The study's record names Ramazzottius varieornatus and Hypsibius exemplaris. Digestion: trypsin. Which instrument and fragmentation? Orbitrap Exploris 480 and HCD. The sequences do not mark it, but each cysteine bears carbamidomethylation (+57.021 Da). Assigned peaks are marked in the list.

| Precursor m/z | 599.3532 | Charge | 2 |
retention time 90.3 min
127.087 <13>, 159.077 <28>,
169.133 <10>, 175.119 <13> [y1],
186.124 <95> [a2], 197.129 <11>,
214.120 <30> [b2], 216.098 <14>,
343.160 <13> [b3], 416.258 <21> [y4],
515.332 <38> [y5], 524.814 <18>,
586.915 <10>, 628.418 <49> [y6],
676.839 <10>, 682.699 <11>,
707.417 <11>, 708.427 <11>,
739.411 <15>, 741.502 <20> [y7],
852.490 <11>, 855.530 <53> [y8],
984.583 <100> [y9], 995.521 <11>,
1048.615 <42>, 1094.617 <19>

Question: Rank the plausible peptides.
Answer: NVENLLVAAVR
Reliability: very high

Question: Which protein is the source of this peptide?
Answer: Asparagine synthetase [glutamine-hydrolyzing] (RvY_05686, A0A1D1V4V6, Ramazzottius varieornatus), residues 230 to 240.

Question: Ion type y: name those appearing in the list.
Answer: y1, y4, y5, y6, y7, y8 and y9.